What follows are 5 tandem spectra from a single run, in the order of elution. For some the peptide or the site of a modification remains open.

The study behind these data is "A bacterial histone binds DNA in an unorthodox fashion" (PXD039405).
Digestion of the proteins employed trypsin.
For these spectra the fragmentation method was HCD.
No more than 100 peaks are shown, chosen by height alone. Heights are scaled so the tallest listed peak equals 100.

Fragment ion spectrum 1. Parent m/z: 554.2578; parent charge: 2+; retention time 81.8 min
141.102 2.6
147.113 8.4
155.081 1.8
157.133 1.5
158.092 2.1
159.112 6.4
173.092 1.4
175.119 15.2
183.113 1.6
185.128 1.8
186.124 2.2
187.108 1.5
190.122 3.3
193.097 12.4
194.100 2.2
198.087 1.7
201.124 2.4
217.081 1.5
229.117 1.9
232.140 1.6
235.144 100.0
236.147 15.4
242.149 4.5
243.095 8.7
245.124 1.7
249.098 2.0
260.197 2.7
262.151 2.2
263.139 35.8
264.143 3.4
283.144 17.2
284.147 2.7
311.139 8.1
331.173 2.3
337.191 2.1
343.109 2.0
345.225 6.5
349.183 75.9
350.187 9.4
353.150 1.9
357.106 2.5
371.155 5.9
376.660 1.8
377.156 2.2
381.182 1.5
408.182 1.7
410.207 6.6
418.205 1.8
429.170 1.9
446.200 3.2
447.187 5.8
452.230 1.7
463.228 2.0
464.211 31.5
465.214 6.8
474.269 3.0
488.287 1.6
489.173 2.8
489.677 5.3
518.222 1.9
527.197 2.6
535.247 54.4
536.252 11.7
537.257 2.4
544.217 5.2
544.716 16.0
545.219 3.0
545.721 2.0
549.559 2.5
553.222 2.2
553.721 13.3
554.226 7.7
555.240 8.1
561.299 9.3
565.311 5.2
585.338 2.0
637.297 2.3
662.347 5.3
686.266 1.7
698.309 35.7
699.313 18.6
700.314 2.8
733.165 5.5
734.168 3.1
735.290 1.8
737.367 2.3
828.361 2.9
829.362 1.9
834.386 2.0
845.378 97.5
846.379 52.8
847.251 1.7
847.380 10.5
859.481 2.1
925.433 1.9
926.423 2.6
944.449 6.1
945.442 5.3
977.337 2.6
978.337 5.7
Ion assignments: 175.119 y1 +R, 262.151 y2 +S, 349.183 y3 +S, 464.211 y4 +N(deam), 535.247 y5 +A, 698.309 y6 +Y, 845.378 y7 +F, 944.449 y8 +V, 263.139 b2 +YV, 410.207 b3 +F, 158.092 y1-NH3, 331.173 y3-H2O, 446.200 y4-H2O, 447.187 y4-NH3, 518.222 y5-NH3, 828.361 b7-H2O, 235.144 a2, 283.144 internal FY-CO, 311.139 internal FY, 236.147 a2 isotope, 264.143 b2 isotope, 284.147 internal FY-CO isotope, 350.187 y3 isotope, 465.214 y4 isotope, 536.252 y5 isotope, 537.257 y5 2nd isotope, 699.313 y6 isotope, 700.314 y6 2nd isotope, 829.362 b7-H2O isotope, 846.379 y7 isotope, 847.380 y7 2nd isotope
First choice: YVFYAN(deam)SSR - 99%
Calculated mass: 1106.5033 Da

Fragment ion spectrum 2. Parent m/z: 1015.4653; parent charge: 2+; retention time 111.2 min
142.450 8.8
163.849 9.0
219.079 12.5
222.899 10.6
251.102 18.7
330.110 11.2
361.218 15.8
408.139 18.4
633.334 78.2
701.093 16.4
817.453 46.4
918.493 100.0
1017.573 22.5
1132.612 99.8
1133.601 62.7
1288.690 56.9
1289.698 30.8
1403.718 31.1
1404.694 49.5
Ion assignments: 361.218 y3 +SVR, 633.334 y6 +SGQ, 817.453 y8 +AL, 918.493 y9 +T, 1017.573 y10 +V, 1132.612 y11 +D, 1288.690 y13 +GV, 1403.718 y14 +D, 408.139 b3 +DYE, 251.102 a2, 219.079 internal M(ox)A, 1289.698 y13 isotope
First choice: DYEM(ox)ADGVDVTALSGQSVR as its M+1 isotope - 99%
Calculated mass: 2027.9106 Da

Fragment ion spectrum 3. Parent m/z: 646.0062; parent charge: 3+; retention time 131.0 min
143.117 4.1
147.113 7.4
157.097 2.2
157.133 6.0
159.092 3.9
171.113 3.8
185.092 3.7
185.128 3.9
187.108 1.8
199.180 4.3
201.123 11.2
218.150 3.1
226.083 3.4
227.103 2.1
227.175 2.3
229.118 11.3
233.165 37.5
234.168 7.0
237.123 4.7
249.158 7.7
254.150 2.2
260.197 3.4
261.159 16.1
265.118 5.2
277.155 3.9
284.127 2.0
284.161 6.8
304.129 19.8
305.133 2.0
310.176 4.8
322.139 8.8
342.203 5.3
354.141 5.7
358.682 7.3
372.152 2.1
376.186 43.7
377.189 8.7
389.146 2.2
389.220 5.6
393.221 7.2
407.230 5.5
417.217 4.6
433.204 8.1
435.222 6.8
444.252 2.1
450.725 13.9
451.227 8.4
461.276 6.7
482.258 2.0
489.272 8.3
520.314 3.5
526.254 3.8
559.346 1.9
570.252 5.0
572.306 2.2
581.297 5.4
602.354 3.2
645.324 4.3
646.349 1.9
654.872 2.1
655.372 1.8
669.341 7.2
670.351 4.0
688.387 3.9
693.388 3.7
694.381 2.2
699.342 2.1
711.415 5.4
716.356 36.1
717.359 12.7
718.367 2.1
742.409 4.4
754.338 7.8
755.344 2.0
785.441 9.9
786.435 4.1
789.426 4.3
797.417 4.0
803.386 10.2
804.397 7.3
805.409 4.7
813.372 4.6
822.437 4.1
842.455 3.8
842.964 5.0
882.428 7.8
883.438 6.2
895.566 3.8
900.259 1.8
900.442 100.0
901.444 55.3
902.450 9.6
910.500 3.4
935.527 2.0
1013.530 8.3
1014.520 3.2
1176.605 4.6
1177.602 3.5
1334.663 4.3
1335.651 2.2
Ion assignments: 147.113 y1 +K, 433.204 y4 +GND, 716.356 y6 +PK(cm), 358.682 y6++, 803.386 y7 +S, 900.442 y8 +P, 450.725 y8++, 1013.530 y9 +I, 1334.663 y12 +GTY, 261.159 b2 +FL, 376.186 b3 +D, 489.272 b4 +I, 602.354 b5 +L, 882.428 y8-H2O, 742.409 b7-H2O, 233.165 a2, 461.276 a4, 143.117 internal LG-CO, 157.097 internal PS-CO, 171.113 internal LG, 185.092 internal PS, 199.180 internal IL-CO, 201.123 internal LD-CO, 227.175 internal IL, 229.118 internal LD, 237.123 internal TY-CO, 249.158 internal YI-CO, 265.118 internal TY, 277.155 internal YI, 284.161 internal PK(cm), 304.129 internal GTY-H2O, 322.139 internal GTY, 342.203 internal LDI, 435.222 internal LGTY, 570.252 internal PK(cm)GND, 234.168 a2 isotope, 305.133 internal GTY-H2O isotope, 377.189 b3 isotope, 451.227 y8++ isotope, 717.359 y6 isotope, 718.367 y6 2nd isotope, 883.438 y8-H2O isotope, 901.444 y8 isotope, 902.450 y8 2nd isotope
First choice: FLDILGTYIPSPK(cm)GNDK - 65%; alternatively something unlisted - 35%

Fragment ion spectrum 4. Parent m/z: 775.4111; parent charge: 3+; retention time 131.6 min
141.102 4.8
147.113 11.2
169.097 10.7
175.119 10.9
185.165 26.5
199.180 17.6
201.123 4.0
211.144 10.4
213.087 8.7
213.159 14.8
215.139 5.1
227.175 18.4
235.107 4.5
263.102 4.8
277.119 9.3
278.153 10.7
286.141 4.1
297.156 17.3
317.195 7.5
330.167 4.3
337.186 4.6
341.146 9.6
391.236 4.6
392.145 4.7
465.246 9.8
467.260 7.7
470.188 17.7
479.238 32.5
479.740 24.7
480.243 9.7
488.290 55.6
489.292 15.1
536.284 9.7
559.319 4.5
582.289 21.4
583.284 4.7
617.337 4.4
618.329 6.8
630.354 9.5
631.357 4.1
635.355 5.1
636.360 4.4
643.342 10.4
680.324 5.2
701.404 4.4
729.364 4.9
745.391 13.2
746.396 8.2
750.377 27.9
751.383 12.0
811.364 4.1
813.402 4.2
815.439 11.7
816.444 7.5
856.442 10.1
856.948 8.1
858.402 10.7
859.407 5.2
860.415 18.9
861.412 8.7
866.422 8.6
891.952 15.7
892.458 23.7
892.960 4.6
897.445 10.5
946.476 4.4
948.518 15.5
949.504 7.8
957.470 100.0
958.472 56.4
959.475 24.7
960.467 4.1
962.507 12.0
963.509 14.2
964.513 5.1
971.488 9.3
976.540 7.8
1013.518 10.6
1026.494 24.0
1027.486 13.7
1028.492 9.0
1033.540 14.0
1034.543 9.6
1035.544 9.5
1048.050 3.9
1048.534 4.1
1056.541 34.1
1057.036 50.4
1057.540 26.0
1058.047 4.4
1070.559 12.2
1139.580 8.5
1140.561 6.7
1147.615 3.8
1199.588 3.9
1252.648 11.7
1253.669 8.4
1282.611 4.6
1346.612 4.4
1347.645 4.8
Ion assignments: 147.113 y1 +K, 278.153 y2 +M, 391.236 y3 +L, 488.290 y4 +P, 617.337 y5 +E, 745.391 y6 +Q, 860.415 y7 +D, 957.470 y8 +P, 479.238 y8++, 1070.559 y9 +L, 1199.588 y10 +E, 1048.534 y19++, 227.175 b2 +IL, 976.540 b10, 1252.648 b12 +FE, 199.180 a2, 286.141 internal GLD, 297.156 internal PAQ, 337.186 internal PAPA, 341.146 internal PDQ, 392.145 internal DFE, 465.246 internal PAPAQ, 467.260 internal PAQGL, 470.188 internal PDQE, 582.289 internal PAQGLD, 680.324 internal PDQEPL, 479.740 y8++ isotope, 480.243 y8++ 2nd isotope, 489.292 y4 isotope, 746.396 y6 isotope, 861.412 y7 isotope, 958.472 y8 isotope, 959.475 y8 2nd isotope
First choice: ILPAPAQGLDFELPDQEPLMK as its M+2 isotope - 99%
Calculated mass: 2321.1977 Da

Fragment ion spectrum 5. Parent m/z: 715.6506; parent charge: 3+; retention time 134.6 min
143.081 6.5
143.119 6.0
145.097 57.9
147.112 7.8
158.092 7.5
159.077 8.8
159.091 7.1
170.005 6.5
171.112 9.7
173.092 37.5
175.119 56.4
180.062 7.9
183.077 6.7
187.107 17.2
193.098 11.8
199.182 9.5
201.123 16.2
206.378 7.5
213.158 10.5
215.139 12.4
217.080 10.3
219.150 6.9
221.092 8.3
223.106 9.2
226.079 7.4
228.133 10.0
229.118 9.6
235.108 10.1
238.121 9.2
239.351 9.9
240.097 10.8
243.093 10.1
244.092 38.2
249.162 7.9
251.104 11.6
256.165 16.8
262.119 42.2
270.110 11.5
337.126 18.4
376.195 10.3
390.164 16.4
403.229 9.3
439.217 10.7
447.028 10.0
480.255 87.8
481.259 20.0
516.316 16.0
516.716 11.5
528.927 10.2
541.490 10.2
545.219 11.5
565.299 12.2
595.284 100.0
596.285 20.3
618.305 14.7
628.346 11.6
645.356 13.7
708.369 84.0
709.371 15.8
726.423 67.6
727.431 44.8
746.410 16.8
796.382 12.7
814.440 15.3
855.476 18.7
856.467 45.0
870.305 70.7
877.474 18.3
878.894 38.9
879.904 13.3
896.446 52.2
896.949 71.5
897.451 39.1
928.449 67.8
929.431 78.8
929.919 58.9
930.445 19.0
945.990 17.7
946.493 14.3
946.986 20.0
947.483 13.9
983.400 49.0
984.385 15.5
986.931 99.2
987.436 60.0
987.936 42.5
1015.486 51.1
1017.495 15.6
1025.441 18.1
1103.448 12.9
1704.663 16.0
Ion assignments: 175.119 y1 +R, 480.255 y4 +SFA, 595.284 y5 +D, 708.369 y6 +L, 928.449 y8 +GY, 1015.486 y9 +S, 878.894 y15++, 986.931 y17++ +DT, 173.092 b2 +TA, 870.305 b8, 983.400 b9 +L, 158.092 y1-NH3, 376.195 y3-NH3, 270.110 b3-H2O, 145.097 a2, 193.098 internal GY-CO, 201.123 internal DL-CO, 217.080 internal DT, 221.092 internal GY, 229.118 internal DL, 235.108 internal FS, 481.259 y4 isotope, 596.285 y5 isotope, 709.371 y6 isotope, 987.436 y17++ isotope, 987.936 y17++ 2nd isotope
First choice: TADTTQDDLFSGYLDSFAR plus a sodium ion in place of a proton (+21.982 Da), site not determined - 90%